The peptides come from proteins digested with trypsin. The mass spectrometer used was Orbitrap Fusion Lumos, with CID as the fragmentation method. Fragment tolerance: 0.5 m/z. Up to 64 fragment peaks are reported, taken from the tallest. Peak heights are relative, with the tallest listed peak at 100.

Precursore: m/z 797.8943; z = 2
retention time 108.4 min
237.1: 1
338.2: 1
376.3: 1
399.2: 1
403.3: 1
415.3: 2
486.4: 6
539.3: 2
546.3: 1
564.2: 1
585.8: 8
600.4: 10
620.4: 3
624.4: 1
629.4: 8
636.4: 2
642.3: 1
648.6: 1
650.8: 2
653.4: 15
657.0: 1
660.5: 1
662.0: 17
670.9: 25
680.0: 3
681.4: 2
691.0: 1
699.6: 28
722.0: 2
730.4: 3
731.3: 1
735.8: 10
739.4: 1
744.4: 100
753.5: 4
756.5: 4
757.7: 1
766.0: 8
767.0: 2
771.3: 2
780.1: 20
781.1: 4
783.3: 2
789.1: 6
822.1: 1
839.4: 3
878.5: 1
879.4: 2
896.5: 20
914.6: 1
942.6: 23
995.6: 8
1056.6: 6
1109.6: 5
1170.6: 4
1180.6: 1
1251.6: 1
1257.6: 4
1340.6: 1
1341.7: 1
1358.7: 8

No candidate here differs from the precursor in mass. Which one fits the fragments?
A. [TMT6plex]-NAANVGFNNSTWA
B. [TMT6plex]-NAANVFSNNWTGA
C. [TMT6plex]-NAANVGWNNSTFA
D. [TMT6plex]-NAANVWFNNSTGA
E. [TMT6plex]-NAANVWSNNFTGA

C
Matched b and y fragment ions: 11 for A, 10 for B, 20 for C, 9 for D and 9 for E.

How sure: confident, 99%
Assignments:
y(2) 237.1
y(3) 338.2
b(3) 486.4
y(5) 539.3
b(4) 600.4
y(6) 653.4
b(5) 699.6
b(6) 756.5
precursor-H2O²⁺ 789.1
y(7) 839.4
y(8) 896.5
b(7) 942.6
y(9) 995.6
b(8) 1056.6
y(10) 1109.6
b(9) 1170.6
b(10) 1257.6
b(11) 1358.7